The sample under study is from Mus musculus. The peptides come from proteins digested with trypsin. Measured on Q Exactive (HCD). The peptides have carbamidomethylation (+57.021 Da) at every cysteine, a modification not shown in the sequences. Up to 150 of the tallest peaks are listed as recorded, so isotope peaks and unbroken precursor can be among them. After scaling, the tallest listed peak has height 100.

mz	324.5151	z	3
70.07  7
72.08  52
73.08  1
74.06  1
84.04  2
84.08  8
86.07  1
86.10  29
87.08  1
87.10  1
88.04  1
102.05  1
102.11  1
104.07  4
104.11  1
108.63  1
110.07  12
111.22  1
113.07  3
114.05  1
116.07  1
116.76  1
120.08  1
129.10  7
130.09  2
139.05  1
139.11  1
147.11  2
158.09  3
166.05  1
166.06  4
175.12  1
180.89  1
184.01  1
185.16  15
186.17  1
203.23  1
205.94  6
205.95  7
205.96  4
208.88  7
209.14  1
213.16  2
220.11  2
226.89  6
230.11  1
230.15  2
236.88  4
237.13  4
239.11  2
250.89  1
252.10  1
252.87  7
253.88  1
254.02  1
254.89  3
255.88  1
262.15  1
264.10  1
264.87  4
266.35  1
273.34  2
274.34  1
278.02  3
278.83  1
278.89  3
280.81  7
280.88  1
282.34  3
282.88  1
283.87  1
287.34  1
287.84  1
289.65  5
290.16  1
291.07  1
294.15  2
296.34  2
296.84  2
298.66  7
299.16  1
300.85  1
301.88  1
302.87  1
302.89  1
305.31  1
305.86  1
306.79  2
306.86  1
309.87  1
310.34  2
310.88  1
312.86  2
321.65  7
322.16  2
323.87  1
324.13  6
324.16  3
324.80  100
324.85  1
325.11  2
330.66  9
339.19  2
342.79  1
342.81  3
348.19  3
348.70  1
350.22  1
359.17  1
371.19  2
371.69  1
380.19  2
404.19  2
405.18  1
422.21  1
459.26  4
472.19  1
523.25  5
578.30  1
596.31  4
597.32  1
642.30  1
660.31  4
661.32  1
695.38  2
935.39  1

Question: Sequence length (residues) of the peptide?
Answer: 8 residues in total.

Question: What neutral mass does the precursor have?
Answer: Subtract 1.00728 from the m/z and multiply the result by 3: 970.523 Da.

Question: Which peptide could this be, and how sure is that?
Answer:
- VIVHTQM(+15.99)K (confident)

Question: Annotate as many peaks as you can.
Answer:
147.11,y1
74.06,y1++
294.15,y2
422.21,y3
523.25,y4
660.31,y5
330.66,y5++
380.19,y6++
213.16,b2
129.10,y1-H2O
130.09,y1-NH3
230.15,y2-CH4SO
404.19,y3-H2O
405.18,y3-NH3
459.26,y4-CH4SO
596.31,y5-CH4SO
642.30,y5-H2O
298.66,y5-CH4SO++
321.65,y5-H2O++
695.38,y6-CH4SO
348.19,y6-CH4SO++
371.19,y6-H2O++
185.16,a2
209.14,VH-CO internal
230.11,TQ internal
237.13,VH internal
239.11,HT internal
350.22,IVH internal
72.08,imm. V
84.04,imm. Q-NH3
84.08,imm. K-NH3
86.10,imm. L/I
110.07,imm. H
73.08,imm. V M+1
87.10,imm. L/I M+1
186.17,a2 M+1
299.16,y5-CH4SO++ M+1
322.16,y5-H2O++ M+1
348.70,y6-CH4SO++ M+1
371.69,y6-H2O++ M+1
597.32,y5-CH4SO M+1
661.32,y5 M+1

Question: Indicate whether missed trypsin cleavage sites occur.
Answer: None.